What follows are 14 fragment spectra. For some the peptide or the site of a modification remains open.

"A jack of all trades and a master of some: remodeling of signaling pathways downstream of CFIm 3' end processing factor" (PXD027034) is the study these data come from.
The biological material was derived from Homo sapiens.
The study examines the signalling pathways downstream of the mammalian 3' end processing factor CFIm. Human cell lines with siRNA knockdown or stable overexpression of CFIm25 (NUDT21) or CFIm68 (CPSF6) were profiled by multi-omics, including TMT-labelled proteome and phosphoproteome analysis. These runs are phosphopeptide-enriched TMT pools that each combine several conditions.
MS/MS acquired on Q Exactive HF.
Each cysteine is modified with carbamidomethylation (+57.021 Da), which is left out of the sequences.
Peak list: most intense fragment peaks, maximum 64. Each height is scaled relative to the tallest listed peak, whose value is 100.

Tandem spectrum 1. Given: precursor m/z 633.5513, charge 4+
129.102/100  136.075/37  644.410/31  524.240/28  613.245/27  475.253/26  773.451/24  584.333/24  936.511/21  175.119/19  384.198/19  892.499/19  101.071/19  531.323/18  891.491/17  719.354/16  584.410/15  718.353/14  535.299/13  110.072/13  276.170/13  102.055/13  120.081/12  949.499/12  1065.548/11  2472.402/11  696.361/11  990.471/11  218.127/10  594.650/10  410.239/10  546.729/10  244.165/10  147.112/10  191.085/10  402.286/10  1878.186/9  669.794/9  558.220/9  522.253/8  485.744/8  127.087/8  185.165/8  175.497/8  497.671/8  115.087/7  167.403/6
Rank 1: ARSS(ph)PKSNDSDLQEYELEVKR
Assignment confidence: moderate
Not ruled out: ARS(ph)SPKSNDSDLQEYELEVKR, very weak; ARSSPKSNDS(ph)DLQEYELEVKR, very weak; ARSSPKS(ph)NDSDLQEYELEVKR, very weak
The doubt is over which residue is modified.
Interpreted peaks, assuming the first:
129.102/100 [n/a]  136.075/37 [Imm-Y]  644.410/31 [y5+]  524.240/28 [n/a]  613.245/27 [b11++]  475.253/26 [n/a]  773.451/24 [y6+]  584.333/24 [n/a]  936.511/21 [y7+]  175.119/19 [y1+]  384.198/19 [b4-H3PO4+]  892.499/19 [n/a]  101.071/19 [Imm-Q]  531.323/18 [y4+]  891.491/17 [n/a]  719.354/16 [n/a]  584.410/15 [n/a]  718.353/14 [n/a]  535.299/13 [n/a]  110.072/13 [n/a]  276.170/13 [n/a]  102.055/13 [Imm-E]  120.081/12 [n/a]  949.499/12 [n/a]  1065.548/11 [y8+]  2472.402/11 [n/a]  696.361/11 [n/a]  990.471/11 [n/a]  218.127/10 [n/a]  594.650/10 [n/a]  410.239/10 [n/a]  546.729/10 [b10-H2O++]  244.165/10 [n/a]  147.112/10 [n/a]  191.085/10 [n/a]  402.286/10 [y3+]  1878.186/9 [n/a]  669.794/9 [b12++]  558.220/9 [n/a]  522.253/8 [n/a]  485.744/8 [n/a]  127.087/8 [n/a]  185.165/8 [n/a]  175.497/8 [n/a]  497.671/8 [n/a]  115.087/7 [n/a]  167.403/6 [n/a]

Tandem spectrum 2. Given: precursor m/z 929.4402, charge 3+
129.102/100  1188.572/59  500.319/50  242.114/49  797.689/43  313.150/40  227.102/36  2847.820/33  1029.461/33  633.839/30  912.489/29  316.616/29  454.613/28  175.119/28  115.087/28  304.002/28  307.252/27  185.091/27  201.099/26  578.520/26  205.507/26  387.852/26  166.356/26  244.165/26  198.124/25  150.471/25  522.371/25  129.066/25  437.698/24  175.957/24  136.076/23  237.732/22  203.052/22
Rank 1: not identified

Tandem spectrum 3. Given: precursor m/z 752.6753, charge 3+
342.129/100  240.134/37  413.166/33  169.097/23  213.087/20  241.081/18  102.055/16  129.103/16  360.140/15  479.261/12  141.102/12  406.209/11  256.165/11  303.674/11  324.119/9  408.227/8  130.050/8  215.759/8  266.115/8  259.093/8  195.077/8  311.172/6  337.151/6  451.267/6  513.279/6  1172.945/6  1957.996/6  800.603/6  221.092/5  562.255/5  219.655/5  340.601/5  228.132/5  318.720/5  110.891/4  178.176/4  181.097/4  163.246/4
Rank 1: unidentified

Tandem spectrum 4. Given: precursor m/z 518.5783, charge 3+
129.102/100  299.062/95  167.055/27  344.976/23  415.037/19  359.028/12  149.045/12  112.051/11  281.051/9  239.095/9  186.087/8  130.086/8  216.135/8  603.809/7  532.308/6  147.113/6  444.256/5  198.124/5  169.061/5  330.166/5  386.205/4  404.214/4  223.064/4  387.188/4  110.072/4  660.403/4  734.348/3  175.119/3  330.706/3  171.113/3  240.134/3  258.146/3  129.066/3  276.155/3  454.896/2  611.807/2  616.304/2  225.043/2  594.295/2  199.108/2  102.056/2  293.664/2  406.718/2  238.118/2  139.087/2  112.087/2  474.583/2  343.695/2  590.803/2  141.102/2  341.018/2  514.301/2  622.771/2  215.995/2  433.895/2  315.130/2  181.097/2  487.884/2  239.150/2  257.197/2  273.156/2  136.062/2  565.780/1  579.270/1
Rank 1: unassigned

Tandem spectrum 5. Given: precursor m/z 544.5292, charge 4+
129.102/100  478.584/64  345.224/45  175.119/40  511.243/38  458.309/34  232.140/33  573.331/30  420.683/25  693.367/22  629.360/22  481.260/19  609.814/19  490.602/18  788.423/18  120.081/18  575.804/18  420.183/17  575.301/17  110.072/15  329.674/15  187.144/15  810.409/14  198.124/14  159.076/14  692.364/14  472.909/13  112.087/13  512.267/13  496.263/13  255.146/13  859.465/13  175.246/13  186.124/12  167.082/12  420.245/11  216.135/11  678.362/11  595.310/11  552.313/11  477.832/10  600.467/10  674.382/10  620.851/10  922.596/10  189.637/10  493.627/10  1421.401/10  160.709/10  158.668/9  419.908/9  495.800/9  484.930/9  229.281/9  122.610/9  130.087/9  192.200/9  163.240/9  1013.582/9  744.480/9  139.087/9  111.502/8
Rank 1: unknown

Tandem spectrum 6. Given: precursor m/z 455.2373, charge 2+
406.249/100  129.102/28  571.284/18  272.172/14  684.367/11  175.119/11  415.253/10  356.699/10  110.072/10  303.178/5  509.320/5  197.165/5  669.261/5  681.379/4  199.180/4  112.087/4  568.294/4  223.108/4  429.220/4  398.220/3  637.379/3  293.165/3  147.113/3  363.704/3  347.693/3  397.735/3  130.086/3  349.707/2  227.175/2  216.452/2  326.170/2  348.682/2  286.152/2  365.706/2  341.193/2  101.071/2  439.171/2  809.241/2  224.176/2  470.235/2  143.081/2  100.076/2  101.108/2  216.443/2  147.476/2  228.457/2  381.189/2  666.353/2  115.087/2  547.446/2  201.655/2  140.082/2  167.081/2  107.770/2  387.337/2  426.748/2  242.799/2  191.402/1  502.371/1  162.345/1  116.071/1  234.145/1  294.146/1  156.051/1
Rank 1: ILRGS(ph)QR
Assignment confidence: very strong
Not ruled out: nothing close
Interpreted peaks:
406.249/100 [parent-H3PO4++]  129.102/28 [n/a]  571.284/18 [n/a]  272.172/14 [n/a]  684.367/11 [n/a]  175.119/11 [y1+]  415.253/10 [n/a]  356.699/10 [n/a]  110.072/10 [n/a]  303.178/5 [y2+]  509.320/5 [b5-H3PO4+]  197.165/5 [n/a]  669.261/5 [n/a]  681.379/4 [n/a]  199.180/4 [a2+]  112.087/4 [Imm-R-NH3]  568.294/4 [n/a]  223.108/4 [n/a]  429.220/4 [y4-H3PO4+]  398.220/3 [n/a]  637.379/3 [b6-H3PO4+]  293.165/3 [y5-H3PO4++]  147.113/3 [n/a]  363.704/3 [n/a]  347.693/3 [n/a]  397.735/3 [n/a]  130.086/3 [n/a]  349.707/2 [y6-H3PO4++]  227.175/2 [b2+]  216.452/2 [n/a]  326.170/2 [n/a]  348.682/2 [n/a]  286.152/2 [y2-NH3+]  365.706/2 [n/a]  341.193/2 [n/a]  101.071/2 [Imm-Q]  439.171/2 [n/a]  809.241/2 [n/a]  224.176/2 [n/a]  470.235/2 [n/a]  143.081/2 [n/a]  100.076/2 [n/a]  101.108/2 [n/a]  216.443/2 [n/a]  147.476/2 [n/a]  228.457/2 [n/a]  381.189/2 [n/a]  666.353/2 [n/a]  115.087/2 [n/a]  547.446/2 [n/a]  201.655/2 [n/a]  140.082/2 [n/a]  167.081/2 [n/a]  107.770/2 [n/a]  387.337/2 [n/a]  426.748/2 [n/a]  242.799/2 [n/a]  191.402/1 [n/a]  502.371/1 [n/a]  162.345/1 [n/a]  116.071/1 [n/a]  234.145/1 [n/a]  294.146/1 [n/a]  156.051/1 [n/a]

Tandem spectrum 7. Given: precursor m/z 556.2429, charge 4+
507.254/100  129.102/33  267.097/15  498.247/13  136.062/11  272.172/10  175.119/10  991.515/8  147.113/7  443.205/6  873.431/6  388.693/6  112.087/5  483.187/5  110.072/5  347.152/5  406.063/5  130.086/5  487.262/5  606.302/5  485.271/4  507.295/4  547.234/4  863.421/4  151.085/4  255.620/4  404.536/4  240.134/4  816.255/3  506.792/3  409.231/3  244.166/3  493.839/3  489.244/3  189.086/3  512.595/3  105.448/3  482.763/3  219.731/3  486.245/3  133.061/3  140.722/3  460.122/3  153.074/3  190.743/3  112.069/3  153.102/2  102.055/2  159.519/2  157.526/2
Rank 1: no reliable match

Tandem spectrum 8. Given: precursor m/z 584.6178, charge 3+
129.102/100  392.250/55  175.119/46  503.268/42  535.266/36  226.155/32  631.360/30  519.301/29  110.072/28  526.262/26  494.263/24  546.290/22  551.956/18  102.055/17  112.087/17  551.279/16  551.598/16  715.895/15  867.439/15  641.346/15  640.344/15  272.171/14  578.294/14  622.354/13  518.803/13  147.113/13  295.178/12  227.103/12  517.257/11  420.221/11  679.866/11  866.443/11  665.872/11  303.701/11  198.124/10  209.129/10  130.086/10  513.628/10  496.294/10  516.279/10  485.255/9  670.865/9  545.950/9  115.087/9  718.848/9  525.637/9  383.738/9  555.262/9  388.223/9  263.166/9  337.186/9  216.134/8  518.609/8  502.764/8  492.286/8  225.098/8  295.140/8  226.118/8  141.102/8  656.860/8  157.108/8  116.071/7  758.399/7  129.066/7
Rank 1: unidentified

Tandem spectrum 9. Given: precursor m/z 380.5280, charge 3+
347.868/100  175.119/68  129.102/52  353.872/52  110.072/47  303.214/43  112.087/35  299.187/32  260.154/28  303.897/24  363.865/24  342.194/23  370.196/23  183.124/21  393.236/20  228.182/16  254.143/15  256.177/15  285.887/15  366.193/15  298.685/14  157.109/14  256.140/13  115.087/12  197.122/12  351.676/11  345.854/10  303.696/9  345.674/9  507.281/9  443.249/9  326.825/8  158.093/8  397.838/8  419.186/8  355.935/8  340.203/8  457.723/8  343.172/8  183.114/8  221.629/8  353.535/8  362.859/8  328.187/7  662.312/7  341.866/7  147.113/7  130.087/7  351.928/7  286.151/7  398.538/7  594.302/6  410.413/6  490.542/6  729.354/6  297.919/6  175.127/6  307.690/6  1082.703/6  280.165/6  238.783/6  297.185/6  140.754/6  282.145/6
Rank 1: no confident match

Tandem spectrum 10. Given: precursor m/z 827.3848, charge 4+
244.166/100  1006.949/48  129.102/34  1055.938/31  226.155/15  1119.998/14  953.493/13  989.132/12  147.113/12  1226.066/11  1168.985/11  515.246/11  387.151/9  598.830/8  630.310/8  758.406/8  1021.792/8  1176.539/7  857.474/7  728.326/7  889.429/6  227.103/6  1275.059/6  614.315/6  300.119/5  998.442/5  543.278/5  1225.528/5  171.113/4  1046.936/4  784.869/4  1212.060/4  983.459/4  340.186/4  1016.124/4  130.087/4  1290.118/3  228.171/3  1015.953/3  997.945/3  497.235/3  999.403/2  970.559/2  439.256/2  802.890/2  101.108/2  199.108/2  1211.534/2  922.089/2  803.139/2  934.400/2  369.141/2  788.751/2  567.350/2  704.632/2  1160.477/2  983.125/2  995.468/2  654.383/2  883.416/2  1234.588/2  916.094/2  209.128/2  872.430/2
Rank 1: LGADES(ph)EEEGRRGSLSNAGDPEIVKSPSDPK
Assignment confidence: weak
Not ruled out: LGADESEEEGRRGS(ph)LSNAGDPEIVKSPSDPK, weak
The doubt is over which residue is modified.
Interpreted peaks, assuming the first:
244.166/100 [y2+]  1006.949/48 [b20-H3PO4++]  129.102/34 [y1-H2O+]  1055.938/31 [b20++]  226.155/15 [y2-H2O+]  1119.998/14 [b22-H3PO4++]  953.493/13 [n/a]  989.132/12 [n/a]  147.113/12 [y1+]  1226.066/11 [b24-H3PO4++]  1168.985/11 [b22++]  515.246/11 [n/a]  387.151/9 [int. SPSD]  598.830/8 [y11++]  630.310/8 [y6+]  758.406/8 [y7+]  1021.792/8 [b29+++]  1176.539/7 [b23-H3PO4++]  857.474/7 [y8+]  728.326/7 [b14-H3PO4++]  889.429/6 [n/a]  227.103/6 [int. PE]  1275.059/6 [b24++]  614.315/6 [y18+++]  300.119/5 [int. PSD]  998.442/5 [n/a]  543.278/5 [y5+]  1225.528/5 [b23++]  171.113/4 [b2+]  1046.936/4 [b20-H2O++]  784.869/4 [b15-H3PO4++]  1212.060/4 [n/a]  983.459/4 [n/a]  340.186/4 [int. PEI]  1016.124/4 [n/a]  130.087/4 [y1-NH3+]  1290.118/3 [b25-H3PO4++]  228.171/3 [int. VK]  1015.953/3 [n/a]  997.945/3 [n/a]  497.235/3 [n/a]  999.403/2 [n/a]  970.559/2 [y9+]  439.256/2 [int. PEIV]  802.890/2 [parent-H3PO4++++]  101.108/2 [Imm-K]  199.108/2 [int. PE-CO]  1211.534/2 [n/a]  922.089/2 [b26+++]  803.139/2 [parent-H3PO4++++ isotope]  934.400/2 [b17++]  369.141/2 [n/a]  788.751/2 [n/a]  567.350/2 [int. PEIVK]  704.632/2 [n/a]  1160.477/2 [b22-NH3++]  983.125/2 [n/a]  995.468/2 [n/a]  654.383/2 [int. PEIVKS]  883.416/2 [n/a]  1234.588/2 [n/a]  916.094/2 [n/a]  209.128/2 [n/a]  872.430/2 [n/a]

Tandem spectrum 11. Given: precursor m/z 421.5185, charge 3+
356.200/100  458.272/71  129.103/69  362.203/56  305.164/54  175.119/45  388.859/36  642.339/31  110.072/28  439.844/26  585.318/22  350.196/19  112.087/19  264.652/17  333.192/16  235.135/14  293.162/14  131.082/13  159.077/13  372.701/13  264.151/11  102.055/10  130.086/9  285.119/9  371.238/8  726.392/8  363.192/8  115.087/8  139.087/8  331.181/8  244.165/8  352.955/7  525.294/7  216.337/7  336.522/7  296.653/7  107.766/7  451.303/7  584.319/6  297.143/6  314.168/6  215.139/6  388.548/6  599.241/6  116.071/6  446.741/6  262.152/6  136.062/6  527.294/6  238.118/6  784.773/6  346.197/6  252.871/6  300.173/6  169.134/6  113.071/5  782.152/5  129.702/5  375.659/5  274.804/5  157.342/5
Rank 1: S(ph)RSRAS(ph)PVSR
Assignment confidence: moderate
Not ruled out: SRS(ph)RAS(ph)PVSR, very weak
The doubt is over which residue is modified.
Interpreted peaks, assuming the first:
356.200/100 [n/a]  458.272/71 [y4+]  129.103/69 [n/a]  362.203/56 [n/a]  305.164/54 [n/a]  175.119/45 [y1+]  388.859/36 [parent-H3PO4+++]  642.339/31 [n/a]  110.072/28 [n/a]  439.844/26 [n/a]  585.318/22 [n/a]  350.196/19 [n/a]  112.087/19 [Imm-R-NH3]  264.652/17 [n/a]  333.192/16 [n/a]  235.135/14 [b4-H3PO4++]  293.162/14 [n/a]  131.082/13 [n/a]  159.077/13 [n/a]  372.701/13 [n/a]  264.151/11 [y5-H3PO4++]  102.055/10 [n/a]  130.086/9 [n/a]  285.119/9 [n/a]  371.238/8 [n/a]  726.392/8 [n/a]  363.192/8 [n/a]  115.087/8 [n/a]  139.087/8 [n/a]  331.181/8 [n/a]  244.165/8 [n/a]  352.955/7 [n/a]  525.294/7 [n/a]  216.337/7 [n/a]  336.522/7 [n/a]  296.653/7 [n/a]  107.766/7 [n/a]  451.303/7 [n/a]  584.319/6 [n/a]  297.143/6 [n/a]  314.168/6 [n/a]  215.139/6 [n/a]  388.548/6 [n/a]  599.241/6 [n/a]  116.071/6 [n/a]  446.741/6 [n/a]  262.152/6 [y2+]  136.062/6 [n/a]  527.294/6 [y5-H3PO4+]  238.118/6 [n/a]  784.773/6 [n/a]  346.197/6 [n/a]  252.871/6 [n/a]  300.173/6 [n/a]  169.134/6 [n/a]  113.071/5 [n/a]  782.152/5 [n/a]  129.702/5 [n/a]  375.659/5 [n/a]  274.804/5 [n/a]  157.342/5 [n/a]

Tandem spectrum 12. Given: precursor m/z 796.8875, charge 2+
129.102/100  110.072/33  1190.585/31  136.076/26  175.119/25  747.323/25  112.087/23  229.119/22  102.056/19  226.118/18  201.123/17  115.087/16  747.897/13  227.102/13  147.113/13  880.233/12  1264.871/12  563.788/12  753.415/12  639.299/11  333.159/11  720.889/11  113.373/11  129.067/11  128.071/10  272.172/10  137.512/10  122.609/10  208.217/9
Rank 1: unidentified

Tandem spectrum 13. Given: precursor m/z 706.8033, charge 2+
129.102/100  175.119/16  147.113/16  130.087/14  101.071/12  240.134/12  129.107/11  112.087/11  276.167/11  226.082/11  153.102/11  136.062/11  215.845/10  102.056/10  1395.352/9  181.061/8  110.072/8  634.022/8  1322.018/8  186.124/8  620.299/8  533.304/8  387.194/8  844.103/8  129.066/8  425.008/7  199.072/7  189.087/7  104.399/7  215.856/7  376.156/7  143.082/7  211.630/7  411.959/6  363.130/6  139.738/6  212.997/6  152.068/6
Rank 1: unassigned

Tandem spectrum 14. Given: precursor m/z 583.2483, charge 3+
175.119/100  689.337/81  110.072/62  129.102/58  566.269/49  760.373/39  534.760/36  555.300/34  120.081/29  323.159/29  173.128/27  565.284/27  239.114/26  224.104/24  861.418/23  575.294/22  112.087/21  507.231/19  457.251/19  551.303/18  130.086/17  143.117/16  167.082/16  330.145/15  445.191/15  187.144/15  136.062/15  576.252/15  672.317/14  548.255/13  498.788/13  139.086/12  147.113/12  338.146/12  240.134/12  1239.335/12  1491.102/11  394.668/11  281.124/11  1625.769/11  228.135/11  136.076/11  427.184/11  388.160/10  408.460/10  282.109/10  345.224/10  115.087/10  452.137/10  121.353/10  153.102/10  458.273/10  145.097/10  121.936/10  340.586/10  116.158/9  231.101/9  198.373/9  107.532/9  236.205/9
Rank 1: no confident match